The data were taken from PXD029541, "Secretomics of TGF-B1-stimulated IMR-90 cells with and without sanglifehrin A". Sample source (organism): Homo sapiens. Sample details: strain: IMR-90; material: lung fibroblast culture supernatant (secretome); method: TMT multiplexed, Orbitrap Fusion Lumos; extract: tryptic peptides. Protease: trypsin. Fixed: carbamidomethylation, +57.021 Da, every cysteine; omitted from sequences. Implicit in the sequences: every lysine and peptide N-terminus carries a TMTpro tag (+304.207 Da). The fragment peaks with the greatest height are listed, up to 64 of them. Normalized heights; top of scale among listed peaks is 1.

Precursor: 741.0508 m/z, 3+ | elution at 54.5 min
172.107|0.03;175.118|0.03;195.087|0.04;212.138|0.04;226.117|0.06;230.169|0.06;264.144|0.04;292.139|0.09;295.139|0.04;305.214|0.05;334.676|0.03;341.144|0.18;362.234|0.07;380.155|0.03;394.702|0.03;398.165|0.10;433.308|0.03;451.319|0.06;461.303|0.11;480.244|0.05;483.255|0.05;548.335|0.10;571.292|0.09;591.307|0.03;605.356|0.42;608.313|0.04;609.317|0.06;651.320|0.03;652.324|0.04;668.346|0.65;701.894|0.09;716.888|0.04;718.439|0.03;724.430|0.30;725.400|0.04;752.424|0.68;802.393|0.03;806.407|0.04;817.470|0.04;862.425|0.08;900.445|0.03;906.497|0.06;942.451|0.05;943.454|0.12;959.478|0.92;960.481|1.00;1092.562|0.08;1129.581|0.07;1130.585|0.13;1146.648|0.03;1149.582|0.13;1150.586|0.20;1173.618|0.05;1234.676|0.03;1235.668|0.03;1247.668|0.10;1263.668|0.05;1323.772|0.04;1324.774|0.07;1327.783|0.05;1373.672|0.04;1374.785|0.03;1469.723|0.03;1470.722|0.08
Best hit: GVSGFPGADGIPGHPGQGGPR (0.99)
Chemical formula: C91[13C]7H150N28[15N]2O29 | Monoisotopic mass: 2220.1361 Da | Precursor error: -2.5 ppm | Intensity explained: 74% | Bonds covered: 13 of 20 | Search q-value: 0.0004 | Protein: Collagen alpha-2(IV) chain (COL4A2, P08572) | Location: 109-129 | Species: Homo sapiens | Observed mass: 2220.131 Da
Assigned peaks:
960.48  y10+ isotope
959.48  y10+
752.42  b5+
668.35  y7+
605.36  b4+
724.43  a5+
341.14  PGAD internal
1149.58  b10+
461.30  b2+
548.34  b3+
398.17  PGADG internal
292.14  PGH internal
571.29  y6+
1092.56  b9+
862.43  y9+
362.23  b1+
1129.58  y12+
226.12  PGA internal
906.50  b7+
305.21  intact tag
942.45  y10-NH3+
480.24  y10++
195.09  GH internal
334.68  y7++
1469.72  y16+
175.12  y1+
651.32  y7-NH3+
433.31  a2+